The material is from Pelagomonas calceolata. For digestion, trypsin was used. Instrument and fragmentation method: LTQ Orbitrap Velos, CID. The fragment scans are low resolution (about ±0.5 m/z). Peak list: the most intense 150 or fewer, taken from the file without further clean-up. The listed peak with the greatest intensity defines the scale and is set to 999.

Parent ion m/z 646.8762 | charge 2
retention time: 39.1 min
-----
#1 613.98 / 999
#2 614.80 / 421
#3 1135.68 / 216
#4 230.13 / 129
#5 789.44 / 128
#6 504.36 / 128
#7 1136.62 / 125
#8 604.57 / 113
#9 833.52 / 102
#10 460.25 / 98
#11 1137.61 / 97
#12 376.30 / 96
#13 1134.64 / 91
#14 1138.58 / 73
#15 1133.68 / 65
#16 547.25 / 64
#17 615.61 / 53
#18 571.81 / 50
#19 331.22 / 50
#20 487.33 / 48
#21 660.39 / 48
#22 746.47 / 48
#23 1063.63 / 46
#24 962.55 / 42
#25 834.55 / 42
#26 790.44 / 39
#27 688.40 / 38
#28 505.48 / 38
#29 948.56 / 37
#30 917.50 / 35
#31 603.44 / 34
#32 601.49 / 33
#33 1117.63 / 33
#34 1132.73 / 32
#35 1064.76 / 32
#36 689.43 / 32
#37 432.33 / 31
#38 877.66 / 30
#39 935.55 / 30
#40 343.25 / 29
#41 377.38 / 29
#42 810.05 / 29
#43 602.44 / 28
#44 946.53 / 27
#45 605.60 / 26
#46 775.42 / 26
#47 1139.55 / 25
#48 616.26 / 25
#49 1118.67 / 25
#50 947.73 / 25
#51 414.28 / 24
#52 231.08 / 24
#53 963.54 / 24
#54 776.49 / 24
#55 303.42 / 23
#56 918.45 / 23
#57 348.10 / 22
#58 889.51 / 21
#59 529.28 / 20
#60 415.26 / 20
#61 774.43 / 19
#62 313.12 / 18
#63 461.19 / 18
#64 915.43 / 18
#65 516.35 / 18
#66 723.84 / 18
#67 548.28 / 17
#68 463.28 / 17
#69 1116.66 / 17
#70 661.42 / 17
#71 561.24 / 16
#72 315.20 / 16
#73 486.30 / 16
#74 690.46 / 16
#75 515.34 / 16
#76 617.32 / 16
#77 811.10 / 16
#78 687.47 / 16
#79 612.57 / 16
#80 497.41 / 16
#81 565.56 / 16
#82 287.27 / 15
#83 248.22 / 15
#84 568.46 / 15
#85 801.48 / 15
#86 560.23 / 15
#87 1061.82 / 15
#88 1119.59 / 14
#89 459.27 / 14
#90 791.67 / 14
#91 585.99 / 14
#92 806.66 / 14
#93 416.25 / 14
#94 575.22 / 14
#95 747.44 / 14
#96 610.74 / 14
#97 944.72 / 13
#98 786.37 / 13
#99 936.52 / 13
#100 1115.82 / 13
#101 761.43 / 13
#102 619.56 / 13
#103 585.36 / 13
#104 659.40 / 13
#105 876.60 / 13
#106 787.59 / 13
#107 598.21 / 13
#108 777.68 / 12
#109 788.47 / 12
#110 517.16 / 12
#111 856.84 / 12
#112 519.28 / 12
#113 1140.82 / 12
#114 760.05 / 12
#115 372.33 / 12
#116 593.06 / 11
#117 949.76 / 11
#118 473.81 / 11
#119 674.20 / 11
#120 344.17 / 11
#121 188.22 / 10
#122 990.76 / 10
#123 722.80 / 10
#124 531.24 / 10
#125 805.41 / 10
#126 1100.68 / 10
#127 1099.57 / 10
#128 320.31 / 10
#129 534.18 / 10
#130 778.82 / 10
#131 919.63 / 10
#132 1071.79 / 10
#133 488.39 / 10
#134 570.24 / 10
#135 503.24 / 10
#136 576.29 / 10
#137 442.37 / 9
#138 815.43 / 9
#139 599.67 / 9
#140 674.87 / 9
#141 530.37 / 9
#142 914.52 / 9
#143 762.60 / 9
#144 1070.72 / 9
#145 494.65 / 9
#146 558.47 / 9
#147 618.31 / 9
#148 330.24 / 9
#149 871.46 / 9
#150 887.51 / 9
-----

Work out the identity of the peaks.
b1 331.22
y1 376.30
y1 M+1 377.38
a2 432.33
b2 460.25
b2 M+1 461.19
y2-NH3 487.33
y2-NH3 M+1 488.39
y2 504.36
y2 M+1 505.48
b3-H2O 529.28
b3-H2O M+1 530.37
b3 547.25
b3 M+1 548.28
b4 660.39
b4 M+1 661.42
y4 746.47
y4 M+1 747.44
b5 789.44
b5 M+1 790.44
y5 833.52
y5 M+1 834.55
a6 889.51
b6 917.50
b6 M+1 918.45
y6 962.55
y6 M+1 963.54

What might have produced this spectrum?
[TMT6plex]-TESLEQK[TMT6plex] (almost certain)

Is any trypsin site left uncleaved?
Count: 0.

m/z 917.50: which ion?
The identity of the m/z 917.50 peak is b6: the first 6 residues (TESLEQ), charge 1+.

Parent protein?
RRM domain-containing protein (PCAL00307_LOCUS1525, A0A6S8RD22), residues 104 to 110.

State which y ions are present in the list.
y1, y2, y4, y5 and y6.